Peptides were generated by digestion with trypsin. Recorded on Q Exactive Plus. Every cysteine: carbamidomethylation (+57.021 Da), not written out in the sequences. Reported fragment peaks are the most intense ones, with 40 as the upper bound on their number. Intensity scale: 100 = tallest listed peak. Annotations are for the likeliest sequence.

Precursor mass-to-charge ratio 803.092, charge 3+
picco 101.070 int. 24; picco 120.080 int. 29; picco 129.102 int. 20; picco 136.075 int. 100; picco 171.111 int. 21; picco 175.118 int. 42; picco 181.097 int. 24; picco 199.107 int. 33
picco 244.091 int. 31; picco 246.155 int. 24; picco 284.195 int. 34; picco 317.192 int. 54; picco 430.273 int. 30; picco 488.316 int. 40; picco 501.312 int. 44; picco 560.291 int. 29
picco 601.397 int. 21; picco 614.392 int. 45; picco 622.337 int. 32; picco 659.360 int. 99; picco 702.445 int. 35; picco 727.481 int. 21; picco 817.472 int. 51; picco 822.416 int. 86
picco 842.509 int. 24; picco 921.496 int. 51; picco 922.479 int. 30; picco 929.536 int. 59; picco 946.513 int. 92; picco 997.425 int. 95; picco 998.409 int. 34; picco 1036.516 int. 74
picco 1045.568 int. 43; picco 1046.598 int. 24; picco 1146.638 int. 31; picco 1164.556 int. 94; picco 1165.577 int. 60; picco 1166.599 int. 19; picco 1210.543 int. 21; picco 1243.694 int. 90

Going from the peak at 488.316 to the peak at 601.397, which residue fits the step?
The gap amounts to 113.081; the matching residue is leucine or isoleucine (L/I) at residue mass 113.084.

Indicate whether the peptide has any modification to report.
No, none.

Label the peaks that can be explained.
Imm-Y 136.075; b(5) 659.360; b(9) 1164.556; y(8) 946.513; y(11) 1243.694; b(6) 822.416; b(8) 1036.516; b(7) 921.496; y(7) 817.472; y(9) 1045.568; y(1) 175.118; y(4) 488.316; y(6) 702.445; PT internal 199.107; y(11)^2+ 622.337; y(10) 1146.638; DQ internal 244.091; Imm-F 120.080; b(4) 560.291; Imm-Q 101.070; PT-18 internal 181.097; y(5) 601.397; PT-28 internal 171.111

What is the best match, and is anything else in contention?
RFQQVYVDQPTVEDTISILR
Confidence in the match: 99%

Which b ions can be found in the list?
b4, b5, b6, b7, b8 and b9.